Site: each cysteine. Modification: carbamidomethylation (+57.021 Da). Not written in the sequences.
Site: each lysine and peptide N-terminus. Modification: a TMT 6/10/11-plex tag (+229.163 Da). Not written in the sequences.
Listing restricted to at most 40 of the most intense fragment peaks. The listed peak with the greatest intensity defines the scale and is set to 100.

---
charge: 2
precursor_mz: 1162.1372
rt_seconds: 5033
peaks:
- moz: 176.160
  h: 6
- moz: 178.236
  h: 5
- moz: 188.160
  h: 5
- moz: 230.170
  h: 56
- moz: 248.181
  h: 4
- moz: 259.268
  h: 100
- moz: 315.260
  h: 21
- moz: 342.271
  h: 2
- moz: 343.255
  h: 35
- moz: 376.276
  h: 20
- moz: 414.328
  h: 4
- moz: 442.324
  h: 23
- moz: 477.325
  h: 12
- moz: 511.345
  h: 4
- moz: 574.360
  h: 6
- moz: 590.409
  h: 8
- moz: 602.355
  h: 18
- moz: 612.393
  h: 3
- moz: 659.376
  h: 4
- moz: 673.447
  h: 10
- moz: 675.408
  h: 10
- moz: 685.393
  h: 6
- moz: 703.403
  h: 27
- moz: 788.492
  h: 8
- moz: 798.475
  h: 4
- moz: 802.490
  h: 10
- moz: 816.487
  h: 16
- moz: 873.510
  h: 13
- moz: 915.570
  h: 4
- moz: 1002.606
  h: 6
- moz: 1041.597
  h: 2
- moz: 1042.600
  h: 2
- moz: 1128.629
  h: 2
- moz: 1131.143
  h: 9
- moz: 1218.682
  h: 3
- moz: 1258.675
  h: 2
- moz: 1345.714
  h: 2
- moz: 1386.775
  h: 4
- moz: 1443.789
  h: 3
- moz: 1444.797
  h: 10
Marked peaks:
230.170 cleaved tag
315.260 a1
343.255 b1
376.276 y1
414.328 a2
442.324 b2
477.325 y2
574.360 a3
590.409 y3
602.355 b3
673.447 y4-CH4SO
675.408 a4
685.393 b4-H2O
703.403 b4
788.492 a5
798.475 b5-H2O
802.490 y5-CH4SO
816.487 b5
873.510 b6
915.570 y6-CH4SO
1002.606 y7-CH4SO
1041.597 b8
1042.600 b8 iso1
1128.629 b9
1218.682 y9-CH4SO
1386.775 y11-CH4SO
1443.789 y12-CH4SO
Assignment: IVCTIGPASESIEM(ox)LTK
Estimated confidence: 99%
Mods: oxidation on M14
Calculated mass: 2322.2581 Da
Precursor error: +0.8 ppm
Protein match: Pyruvate kinase (pyk, P80885)
Residues: 6-22
Taxon: Bacillus subtilis
Observed mass: 2322.260 Da

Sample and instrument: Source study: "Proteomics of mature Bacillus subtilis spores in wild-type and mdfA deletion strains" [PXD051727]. The origin of the sample is Bacillus subtilis PY79. The sample: strain: PY79; material: mature spores; extract: high pH reversed-phase peptide fraction; fraction: 5. Protease: trypsin. Acquisition instrument: Orbitrap Fusion.